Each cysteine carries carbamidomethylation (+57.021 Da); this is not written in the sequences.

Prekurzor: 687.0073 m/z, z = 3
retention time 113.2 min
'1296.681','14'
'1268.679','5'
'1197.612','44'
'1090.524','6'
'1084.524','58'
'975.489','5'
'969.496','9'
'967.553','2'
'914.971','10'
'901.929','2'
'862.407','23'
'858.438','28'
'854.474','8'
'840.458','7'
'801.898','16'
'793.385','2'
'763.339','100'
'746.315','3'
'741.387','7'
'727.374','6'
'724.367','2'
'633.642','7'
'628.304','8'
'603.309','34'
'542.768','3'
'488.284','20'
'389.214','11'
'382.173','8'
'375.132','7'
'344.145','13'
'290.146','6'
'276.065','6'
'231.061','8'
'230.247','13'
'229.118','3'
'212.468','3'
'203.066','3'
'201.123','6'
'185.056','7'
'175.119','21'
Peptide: DDLLNRLEDLVCDVVDR, probability 0.99
PTMs: only the fixed ones | Formula: C85H143N25O32S | Monoisotopic mass: 2058.0052 Da | Share of listed intensity explained: 89% | Backbone bonds with an ion: 14 of 16 | Observed mass: 2058.000 Da | Order not shown by the fragments: N5-R6
Peaks accounted for:
175.119: y1
290.146: y2
389.214: y3
488.284: y4
603.309: y5
763.339: y6
382.173: y6^2
862.407: y7
975.489: y8
1090.524: y9
801.898: y13^2
858.438: y14^2
914.971: y15^2
231.061: b2
344.145: b3
727.374: b6
840.458: b7
969.496: b8
1084.524: b9
542.768: b9^2
1197.612: b10
1296.681: b11
746.315: y6-17
793.385: y13-17^2
203.066: a2
1268.679: a11
201.123: int(DL-28)
229.118: int(DL)
276.065: int(CD)
375.132: int(VCD)

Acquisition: Organism(s): Homo sapiens. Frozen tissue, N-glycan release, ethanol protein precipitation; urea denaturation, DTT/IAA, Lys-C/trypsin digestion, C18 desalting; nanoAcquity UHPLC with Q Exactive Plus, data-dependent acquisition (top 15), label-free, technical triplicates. The sample: material: lung tissue; clinical group: lung adenocarcinoma tumor; method: nanoLC-MS/MS, Q Exactive Plus, data-dependent, label-free. Fragmentation was done with HCD.